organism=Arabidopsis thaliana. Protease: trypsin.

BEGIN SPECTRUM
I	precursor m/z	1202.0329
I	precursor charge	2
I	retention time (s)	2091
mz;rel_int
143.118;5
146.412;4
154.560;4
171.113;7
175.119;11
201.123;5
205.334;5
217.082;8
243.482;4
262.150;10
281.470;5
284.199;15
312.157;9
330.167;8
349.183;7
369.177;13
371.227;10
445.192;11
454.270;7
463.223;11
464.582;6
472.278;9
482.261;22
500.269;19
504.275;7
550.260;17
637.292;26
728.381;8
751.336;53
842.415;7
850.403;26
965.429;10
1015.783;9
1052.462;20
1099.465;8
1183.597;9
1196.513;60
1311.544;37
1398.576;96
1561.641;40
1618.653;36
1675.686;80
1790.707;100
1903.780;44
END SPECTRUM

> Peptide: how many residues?
Its length is 24 residues.

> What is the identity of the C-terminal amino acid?
The residue is arginine (R).

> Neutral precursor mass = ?
2402.051 Da, the result of (m/z minus 1.00728) times 2.

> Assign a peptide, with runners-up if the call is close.
#1 GIISELDGGYSDGSSDVNSSNSSR	0.99

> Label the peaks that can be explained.
143.118,a2
171.113,b2
175.119,y1
201.123,internal IS
217.082,internal SE
262.150,y2
284.199,b3
312.157,internal ISE-H2O
330.167,internal ISE
349.183,y3
371.227,b4
445.192,internal SELD
463.223,y4
472.278,a5
482.261,b5-H2O
500.269,b5
550.260,y5
637.292,y6
728.381,b7
751.336,y7
842.415,b9
850.403,y8
965.429,y9
1052.462,y10
1196.513,y12
1311.544,y13
1398.576,y14
1561.641,y15
1618.653,y16
1675.686,y17
1790.707,y18
1903.780,y19

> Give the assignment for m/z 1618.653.
The ion y16 accounts for m/z 1618.653: the last 16 residues (GYSDGSSDVNSSNSSR), charge 1+.